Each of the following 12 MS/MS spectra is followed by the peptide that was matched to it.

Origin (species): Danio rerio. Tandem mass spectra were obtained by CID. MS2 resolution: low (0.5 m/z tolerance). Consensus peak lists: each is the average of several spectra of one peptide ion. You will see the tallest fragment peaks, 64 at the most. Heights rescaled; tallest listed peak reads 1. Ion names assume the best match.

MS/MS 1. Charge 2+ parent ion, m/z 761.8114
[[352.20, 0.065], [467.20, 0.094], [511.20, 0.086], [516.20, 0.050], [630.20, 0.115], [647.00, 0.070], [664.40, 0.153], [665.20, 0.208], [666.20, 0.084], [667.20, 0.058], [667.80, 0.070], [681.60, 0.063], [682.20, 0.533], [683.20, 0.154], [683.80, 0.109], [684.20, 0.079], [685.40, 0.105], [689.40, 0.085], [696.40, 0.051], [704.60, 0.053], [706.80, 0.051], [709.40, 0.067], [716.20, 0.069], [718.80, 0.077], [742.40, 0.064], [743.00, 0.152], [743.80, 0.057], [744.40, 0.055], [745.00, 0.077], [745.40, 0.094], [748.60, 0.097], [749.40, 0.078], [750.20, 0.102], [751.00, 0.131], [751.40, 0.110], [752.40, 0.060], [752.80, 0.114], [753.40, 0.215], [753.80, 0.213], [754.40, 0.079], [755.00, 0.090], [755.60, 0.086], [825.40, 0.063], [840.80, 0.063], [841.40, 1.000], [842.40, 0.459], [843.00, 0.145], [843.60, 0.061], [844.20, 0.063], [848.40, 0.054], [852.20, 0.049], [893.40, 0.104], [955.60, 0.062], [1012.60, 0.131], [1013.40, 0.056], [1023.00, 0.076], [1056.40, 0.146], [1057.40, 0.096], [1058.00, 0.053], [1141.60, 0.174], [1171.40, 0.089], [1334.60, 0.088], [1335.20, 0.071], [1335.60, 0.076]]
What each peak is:
352.20	y3
467.20	y4
630.20	y5
744.40	y6
841.40	y7
955.60	y8
1012.60	y9
1141.60	y10
511.20	b4
682.20	b6
893.40	b8
1056.40	b9
1171.40	b10
1334.60	b11
665.20	b6-NH3
752.80	precursor-H2O++
666.20	b6-NH3 iso1
683.20	b6 iso1
842.40	y7 iso1
1013.40	y9 iso1
1057.40	b9 iso1
Plausible peptides:
1. SYMEGNPNYDYGL: 99%
Backbone bonds with an ion: 9 of 12

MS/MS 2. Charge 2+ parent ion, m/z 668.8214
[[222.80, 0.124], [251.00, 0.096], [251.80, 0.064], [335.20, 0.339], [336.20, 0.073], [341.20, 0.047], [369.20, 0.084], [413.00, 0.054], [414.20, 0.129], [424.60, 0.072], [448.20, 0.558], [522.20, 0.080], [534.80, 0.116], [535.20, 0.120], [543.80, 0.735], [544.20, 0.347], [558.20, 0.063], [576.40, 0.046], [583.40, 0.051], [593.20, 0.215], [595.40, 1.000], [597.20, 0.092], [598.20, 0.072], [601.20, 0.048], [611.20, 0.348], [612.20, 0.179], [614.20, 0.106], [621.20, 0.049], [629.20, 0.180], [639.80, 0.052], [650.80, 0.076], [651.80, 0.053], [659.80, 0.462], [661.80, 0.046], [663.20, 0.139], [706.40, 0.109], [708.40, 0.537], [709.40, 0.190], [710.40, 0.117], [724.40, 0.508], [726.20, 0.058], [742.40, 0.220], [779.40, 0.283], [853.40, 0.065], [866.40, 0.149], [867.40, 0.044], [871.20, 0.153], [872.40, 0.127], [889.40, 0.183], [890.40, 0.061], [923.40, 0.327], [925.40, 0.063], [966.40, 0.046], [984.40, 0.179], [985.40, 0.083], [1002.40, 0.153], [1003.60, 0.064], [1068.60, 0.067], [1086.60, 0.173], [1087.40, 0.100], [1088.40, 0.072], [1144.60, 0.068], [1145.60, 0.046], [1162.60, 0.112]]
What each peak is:
335.20	y2
448.20	y3
595.40	y4
708.40	y5
779.40	y6
866.40	y7
923.40	y8
1086.60	y9
543.80	y9++
251.00	b2
414.20	b3
558.20	b5
629.20	b6
742.40	b7
889.40	b8
1002.40	b9
1162.60	b10
1068.60	y9-H2O
534.80	y9-H2O++
611.20	b6-H2O
724.40	b7-H2O
984.40	b9-H2O
1144.60	b10-H2O
601.20	a6
659.80	precursor-H2O++
612.20	b6-H2O iso1
709.40	y5 iso1
867.40	y7 iso1
890.40	b8 iso1
985.40	b9-H2O iso1
1003.60	b9 iso1
1087.40	y9 iso1
1145.60	b10-H2O iso1
Plausible peptides:
1. SYYGSALFLC[Carbamidomethyl]R: 99%
Backbone bonds with an ion: 9 of 10

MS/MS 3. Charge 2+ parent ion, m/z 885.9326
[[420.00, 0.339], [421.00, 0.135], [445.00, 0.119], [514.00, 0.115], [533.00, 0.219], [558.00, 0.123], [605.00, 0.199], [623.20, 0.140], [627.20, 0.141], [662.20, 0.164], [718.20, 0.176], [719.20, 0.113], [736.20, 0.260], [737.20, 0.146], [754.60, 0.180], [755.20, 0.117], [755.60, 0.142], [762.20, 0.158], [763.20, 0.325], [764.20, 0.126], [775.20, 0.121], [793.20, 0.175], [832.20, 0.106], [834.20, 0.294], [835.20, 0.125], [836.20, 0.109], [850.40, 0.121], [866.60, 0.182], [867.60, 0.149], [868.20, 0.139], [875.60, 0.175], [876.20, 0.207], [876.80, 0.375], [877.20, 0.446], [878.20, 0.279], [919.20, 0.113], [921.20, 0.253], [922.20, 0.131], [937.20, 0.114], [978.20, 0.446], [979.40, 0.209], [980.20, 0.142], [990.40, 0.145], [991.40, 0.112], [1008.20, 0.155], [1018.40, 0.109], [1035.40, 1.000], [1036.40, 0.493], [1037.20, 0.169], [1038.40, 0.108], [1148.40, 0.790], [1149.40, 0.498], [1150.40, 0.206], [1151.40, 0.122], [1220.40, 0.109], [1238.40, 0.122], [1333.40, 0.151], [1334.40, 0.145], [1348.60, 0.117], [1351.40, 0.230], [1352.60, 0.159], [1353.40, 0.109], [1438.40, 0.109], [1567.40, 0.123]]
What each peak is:
420.00	y4
533.00	y5
662.20	y6
763.20	y7
834.20	y8
921.20	y9
978.20	y10
1035.40	y11
1148.40	y12
1348.60	y14
623.20	b5
736.20	b6
793.20	b7
937.20	b9
1008.20	b10
1238.40	b12
1351.40	b13
1438.40	b14
1567.40	b15
605.00	b5-H2O
718.20	b6-H2O
775.20	b7-H2O
832.20	b8-H2O
919.20	b9-H2O
1220.40	b12-H2O
1333.40	b13-H2O
877.20	precursor-H2O++
421.00	y4 iso1
737.20	b6 iso1
764.20	y7 iso1
835.20	y8 iso1
922.20	y9 iso1
1036.40	y11 iso1
1149.40	y12 iso1
1334.40	b13-H2O iso1
1352.60	b13 iso1
Plausible peptides:
1. YVC[Carbamidomethyl]SILGGSATEISEGK: 99%
Backbone bonds with an ion: 12 of 16

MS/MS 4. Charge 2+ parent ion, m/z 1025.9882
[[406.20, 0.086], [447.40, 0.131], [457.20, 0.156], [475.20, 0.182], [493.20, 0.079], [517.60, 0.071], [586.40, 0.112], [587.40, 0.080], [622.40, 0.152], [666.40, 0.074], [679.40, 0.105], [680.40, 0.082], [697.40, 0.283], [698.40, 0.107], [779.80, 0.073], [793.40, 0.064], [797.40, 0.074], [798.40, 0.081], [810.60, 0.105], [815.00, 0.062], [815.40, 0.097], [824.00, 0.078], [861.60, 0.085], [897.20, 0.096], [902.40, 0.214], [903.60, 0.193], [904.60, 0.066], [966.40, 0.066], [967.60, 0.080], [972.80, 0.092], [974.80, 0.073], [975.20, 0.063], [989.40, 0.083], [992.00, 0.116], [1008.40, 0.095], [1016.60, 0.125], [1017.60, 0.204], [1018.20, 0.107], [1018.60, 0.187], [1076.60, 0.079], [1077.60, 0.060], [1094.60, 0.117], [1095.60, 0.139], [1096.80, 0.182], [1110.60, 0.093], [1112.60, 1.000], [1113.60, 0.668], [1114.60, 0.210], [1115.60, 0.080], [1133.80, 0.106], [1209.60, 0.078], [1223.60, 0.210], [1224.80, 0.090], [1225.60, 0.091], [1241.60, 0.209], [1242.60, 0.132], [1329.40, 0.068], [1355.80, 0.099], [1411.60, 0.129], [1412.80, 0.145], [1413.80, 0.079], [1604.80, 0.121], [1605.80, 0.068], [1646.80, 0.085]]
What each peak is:
447.40	y3
815.40	y6
902.40	y7
1112.60	y9
1241.60	y10
1411.60	y12
779.80	y13++
406.20	b3
493.20	b4
697.40	b6
810.60	b7
1604.80	b14
797.40	y6-H2O
798.40	y6-NH3
1094.60	y9-H2O
1095.60	y9-NH3
1223.60	y10-H2O
475.20	b4-H2O
622.40	b5-H2O
679.40	b6-H2O
793.40	b7-NH3
698.40	b6 iso1
1113.60	y9 iso1
1242.60	y10 iso1
1605.80	b14 iso1
Plausible peptides:
1. [Acetyl]-SLYSFGLEPLSC[Carbamidomethyl]HAWNK: 99%
Backbone bonds with an ion: 9 of 16

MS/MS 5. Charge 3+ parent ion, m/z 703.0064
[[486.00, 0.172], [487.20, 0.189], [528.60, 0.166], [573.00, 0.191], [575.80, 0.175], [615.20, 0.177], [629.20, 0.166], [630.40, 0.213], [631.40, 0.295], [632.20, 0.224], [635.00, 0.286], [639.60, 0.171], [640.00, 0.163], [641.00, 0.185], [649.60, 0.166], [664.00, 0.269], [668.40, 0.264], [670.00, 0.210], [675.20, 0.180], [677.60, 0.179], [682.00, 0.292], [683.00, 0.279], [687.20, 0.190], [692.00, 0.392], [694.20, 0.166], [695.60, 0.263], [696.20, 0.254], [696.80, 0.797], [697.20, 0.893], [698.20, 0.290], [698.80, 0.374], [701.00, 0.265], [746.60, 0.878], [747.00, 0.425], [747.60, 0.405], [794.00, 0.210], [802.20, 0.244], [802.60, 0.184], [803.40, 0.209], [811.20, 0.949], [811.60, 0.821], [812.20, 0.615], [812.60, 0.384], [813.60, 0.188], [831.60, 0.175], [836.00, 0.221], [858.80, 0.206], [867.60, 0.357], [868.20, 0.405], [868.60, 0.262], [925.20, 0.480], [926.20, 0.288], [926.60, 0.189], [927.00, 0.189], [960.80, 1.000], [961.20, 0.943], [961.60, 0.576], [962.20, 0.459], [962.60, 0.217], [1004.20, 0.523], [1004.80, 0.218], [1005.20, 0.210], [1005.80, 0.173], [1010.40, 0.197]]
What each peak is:
631.40	y5
831.60	y7
575.80	y10++
640.00	y11++
696.80	y12++
747.00	y13++
811.20	y14++
868.20	y15++
960.80	y17++
1004.80	y18++
615.20	b6
697.20	precursor-H2O+++
Plausible peptides:
1. VSADLETIQM[Oxidation]TASLAM[Oxidation]HEK: 99%
Backbone bonds with an ion: 10 of 18

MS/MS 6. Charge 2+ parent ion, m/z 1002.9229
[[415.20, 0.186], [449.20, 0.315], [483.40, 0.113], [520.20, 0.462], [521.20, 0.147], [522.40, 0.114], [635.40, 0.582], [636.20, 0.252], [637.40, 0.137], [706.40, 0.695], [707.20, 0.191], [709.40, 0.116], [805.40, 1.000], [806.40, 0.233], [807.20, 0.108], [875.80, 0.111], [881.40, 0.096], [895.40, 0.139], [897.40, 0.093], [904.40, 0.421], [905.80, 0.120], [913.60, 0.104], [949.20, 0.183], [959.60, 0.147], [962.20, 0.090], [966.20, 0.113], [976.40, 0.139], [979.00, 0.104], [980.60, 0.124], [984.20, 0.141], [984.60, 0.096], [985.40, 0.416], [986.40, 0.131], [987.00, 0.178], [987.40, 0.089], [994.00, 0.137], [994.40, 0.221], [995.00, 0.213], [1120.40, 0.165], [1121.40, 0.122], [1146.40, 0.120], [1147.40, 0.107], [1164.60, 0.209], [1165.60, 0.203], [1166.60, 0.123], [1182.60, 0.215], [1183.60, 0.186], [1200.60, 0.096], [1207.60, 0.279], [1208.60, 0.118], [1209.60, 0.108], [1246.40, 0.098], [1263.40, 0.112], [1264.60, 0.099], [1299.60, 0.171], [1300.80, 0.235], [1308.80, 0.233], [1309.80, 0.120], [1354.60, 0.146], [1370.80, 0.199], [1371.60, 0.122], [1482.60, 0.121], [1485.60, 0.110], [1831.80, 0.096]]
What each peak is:
449.20	y3
520.20	y4
635.40	y5
706.40	y6
805.40	y7
904.40	y8
1120.40	y10
1207.60	y11
1308.80	y12
1482.60	y14
895.40	y16++
1200.60	b11
1299.60	b12
1370.80	b13
1485.60	b14
1182.60	b11-H2O
994.00	precursor-H2O++
521.20	y4 iso1
806.40	y7 iso1
1121.40	y10 iso1
1183.60	b11-H2O iso1
1208.60	y11 iso1
1309.80	y12 iso1
Plausible peptides:
1. TNC[Carbamidomethyl]FSSTSDTVVADAC[Carbamidomethyl]NR: 99%
Backbone bonds with an ion: 11 of 17

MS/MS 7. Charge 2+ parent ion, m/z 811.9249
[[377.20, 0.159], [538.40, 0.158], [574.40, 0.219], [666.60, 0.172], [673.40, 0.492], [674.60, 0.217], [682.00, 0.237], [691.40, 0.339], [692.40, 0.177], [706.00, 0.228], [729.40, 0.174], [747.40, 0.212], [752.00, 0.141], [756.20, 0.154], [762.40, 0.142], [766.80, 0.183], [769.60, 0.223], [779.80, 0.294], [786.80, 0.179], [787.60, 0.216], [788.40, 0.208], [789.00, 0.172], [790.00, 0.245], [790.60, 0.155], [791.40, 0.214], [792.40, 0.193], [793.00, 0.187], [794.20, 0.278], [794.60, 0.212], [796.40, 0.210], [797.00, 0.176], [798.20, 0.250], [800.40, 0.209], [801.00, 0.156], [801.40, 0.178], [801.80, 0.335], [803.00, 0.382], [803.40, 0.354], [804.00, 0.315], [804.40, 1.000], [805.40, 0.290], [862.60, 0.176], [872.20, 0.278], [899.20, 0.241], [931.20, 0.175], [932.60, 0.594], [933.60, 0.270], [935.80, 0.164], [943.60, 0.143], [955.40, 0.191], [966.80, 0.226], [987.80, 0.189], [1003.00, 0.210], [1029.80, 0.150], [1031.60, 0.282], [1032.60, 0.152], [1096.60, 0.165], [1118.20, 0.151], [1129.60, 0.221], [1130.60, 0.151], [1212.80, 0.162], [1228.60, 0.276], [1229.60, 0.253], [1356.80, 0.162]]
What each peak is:
804.40	y8
932.60	y9
1031.60	y10
691.40	b6
1129.60	b11
1228.60	b12
1356.80	b13
377.20	y3-H2O
673.40	b6-H2O
955.40	b9-H2O
803.00	precursor-H2O++
674.60	b6-H2O iso1
692.40	b6 iso1
805.40	y8 iso1
933.60	y9 iso1
1032.60	y10 iso1
1130.60	b11 iso1
1229.60	b12 iso1
Plausible peptides:
1. TLDFDVKPGGVVQTF: 99%
Backbone bonds with an ion: 6 of 14

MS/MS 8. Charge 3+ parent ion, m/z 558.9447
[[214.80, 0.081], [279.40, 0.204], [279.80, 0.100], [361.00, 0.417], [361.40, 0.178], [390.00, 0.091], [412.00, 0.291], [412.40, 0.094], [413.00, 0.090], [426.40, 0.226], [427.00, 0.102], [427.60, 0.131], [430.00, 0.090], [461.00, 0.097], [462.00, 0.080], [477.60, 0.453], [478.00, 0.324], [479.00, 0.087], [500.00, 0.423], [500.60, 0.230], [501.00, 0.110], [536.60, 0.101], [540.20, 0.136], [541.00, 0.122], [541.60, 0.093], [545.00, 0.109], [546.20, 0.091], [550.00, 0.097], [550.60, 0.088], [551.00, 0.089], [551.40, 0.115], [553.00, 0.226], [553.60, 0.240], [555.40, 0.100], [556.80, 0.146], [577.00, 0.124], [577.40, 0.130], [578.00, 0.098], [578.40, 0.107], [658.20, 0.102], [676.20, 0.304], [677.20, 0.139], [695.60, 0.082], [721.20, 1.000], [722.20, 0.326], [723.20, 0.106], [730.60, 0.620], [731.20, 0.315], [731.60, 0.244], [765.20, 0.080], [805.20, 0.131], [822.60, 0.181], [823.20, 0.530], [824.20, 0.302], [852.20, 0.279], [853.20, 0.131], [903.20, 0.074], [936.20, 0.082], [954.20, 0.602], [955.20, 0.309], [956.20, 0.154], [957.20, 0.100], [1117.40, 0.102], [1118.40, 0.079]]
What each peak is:
390.00	y3
461.00	y4
721.20	y6
361.00	y6++
852.20	y7
426.40	y7++
500.00	y8++
556.80	y9++
730.60	y13++
676.20	b7
823.20	b8
412.00	b8++
954.20	b9
477.60	b9++
1117.40	b10
765.20	b14++
658.20	b7-H2O
553.00	precursor-H2O+++
677.20	b7 iso1
722.20	y6 iso1
824.20	b8 iso1
853.20	y7 iso1
955.20	b9 iso1
1118.40	b10 iso1
Plausible peptides:
1. TLAYGGIFMYPANEK: 99%
Backbone bonds with an ion: 9 of 14

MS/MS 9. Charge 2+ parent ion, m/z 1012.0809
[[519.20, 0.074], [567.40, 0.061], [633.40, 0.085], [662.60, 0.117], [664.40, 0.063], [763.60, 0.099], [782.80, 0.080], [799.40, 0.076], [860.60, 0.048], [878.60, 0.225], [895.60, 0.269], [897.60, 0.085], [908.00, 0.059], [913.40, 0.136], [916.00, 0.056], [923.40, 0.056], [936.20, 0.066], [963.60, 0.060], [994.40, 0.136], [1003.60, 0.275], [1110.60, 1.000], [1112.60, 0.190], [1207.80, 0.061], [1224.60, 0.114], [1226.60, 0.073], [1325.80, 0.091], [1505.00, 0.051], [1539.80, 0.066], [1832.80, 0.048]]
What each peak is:
519.20	y5
1110.60	y11
1224.60	y12
1325.80	y13
1539.80	y15
913.40	b9
1505.00	b15
567.40	b6-H2O
895.60	b9-H2O
Plausible peptides:
1. SVALITLTNPPVNALSSAVR: 90%
Backbone bonds with an ion: 5 of 19 | Organism: Danio rerio

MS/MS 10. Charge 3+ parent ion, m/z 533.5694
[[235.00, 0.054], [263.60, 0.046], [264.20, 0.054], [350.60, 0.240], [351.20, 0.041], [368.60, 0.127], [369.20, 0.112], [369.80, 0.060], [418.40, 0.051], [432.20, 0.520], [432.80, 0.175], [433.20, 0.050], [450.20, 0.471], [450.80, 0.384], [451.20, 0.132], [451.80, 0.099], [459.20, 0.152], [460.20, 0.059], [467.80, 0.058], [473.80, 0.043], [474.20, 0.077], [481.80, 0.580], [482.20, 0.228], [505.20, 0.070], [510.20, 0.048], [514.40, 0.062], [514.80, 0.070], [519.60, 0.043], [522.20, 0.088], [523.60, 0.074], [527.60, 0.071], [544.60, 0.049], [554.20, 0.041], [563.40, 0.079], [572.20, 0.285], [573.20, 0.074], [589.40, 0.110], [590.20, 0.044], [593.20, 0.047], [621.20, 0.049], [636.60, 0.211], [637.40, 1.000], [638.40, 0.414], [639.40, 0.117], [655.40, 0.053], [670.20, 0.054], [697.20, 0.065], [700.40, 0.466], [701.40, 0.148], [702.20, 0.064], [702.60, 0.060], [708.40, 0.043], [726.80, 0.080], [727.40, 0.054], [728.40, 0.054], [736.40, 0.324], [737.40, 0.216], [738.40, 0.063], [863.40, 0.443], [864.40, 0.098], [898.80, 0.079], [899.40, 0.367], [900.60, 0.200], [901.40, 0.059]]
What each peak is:
736.40	y6
368.60	y6++
899.40	y7
450.20	y7++
700.40	b6
350.60	b6++
863.40	b7
432.20	b7++
726.80	b12++
701.40	b6 iso1
864.40	b7 iso1
900.60	y7 iso1
Plausible peptides:
1. RPAM[Oxidation]LDYEADC[Carbamidomethyl]NK: 95%
Backbone bonds with an ion: 3 of 12

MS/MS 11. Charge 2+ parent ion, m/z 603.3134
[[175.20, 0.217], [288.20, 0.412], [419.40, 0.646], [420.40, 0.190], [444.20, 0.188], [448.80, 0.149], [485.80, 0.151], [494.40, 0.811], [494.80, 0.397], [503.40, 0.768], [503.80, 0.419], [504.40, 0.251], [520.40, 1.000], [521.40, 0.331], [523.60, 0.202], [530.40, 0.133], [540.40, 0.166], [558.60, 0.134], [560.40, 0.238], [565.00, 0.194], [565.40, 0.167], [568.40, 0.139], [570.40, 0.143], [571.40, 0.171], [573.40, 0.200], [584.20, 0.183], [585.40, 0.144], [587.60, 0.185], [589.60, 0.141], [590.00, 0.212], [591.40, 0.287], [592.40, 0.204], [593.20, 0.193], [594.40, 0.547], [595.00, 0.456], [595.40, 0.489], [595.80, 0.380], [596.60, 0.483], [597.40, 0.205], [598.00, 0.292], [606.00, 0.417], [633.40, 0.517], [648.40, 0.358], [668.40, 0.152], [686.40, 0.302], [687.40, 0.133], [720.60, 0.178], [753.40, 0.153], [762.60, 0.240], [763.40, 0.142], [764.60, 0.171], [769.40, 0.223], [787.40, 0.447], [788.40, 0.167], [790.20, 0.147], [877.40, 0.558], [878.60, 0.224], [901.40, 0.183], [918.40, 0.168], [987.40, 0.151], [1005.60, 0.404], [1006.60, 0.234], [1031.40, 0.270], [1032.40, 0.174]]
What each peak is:
175.20	y1
288.20	y2
419.40	y3
520.40	y4
633.40	y5
762.60	y6
877.40	y7
1005.60	y8
503.40	y8++
444.20	b4
573.40	b5
686.40	b6
787.40	b7
918.40	b8
1031.40	b9
668.40	b6-H2O
769.40	b7-H2O
901.40	b8-NH3
594.40	precursor-H2O++
420.40	y3 iso1
521.40	y4 iso1
687.40	b6 iso1
763.40	y6 iso1
788.40	b7 iso1
878.60	y7 iso1
1006.60	y8 iso1
1032.40	b9 iso1
Plausible peptides:
1. SLQDELTMLR: 99%
Backbone bonds with an ion: 8 of 9

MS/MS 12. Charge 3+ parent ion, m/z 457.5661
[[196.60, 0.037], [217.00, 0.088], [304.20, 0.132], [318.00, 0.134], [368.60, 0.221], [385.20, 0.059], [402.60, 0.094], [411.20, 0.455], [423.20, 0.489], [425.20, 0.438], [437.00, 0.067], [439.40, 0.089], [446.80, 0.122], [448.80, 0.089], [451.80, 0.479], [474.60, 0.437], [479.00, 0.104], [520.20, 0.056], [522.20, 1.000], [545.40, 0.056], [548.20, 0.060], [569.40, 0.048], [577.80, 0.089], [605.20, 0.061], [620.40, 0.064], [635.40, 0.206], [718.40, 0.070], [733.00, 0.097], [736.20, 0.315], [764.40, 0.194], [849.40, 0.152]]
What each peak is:
423.20	y3
522.20	y4
635.40	y5
318.00	y5++
764.40	y6
446.80	y7++
577.80	y9++
217.00	b2
304.20	b5++
736.20	b6
368.60	b6++
849.40	b7
425.20	b7++
474.60	b8++
548.20	b9++
718.40	b6-H2O
451.80	precursor-H2O+++
Plausible peptides:
1. SEYVQEIVFEK: 99%
Backbone bonds with an ion: 7 of 10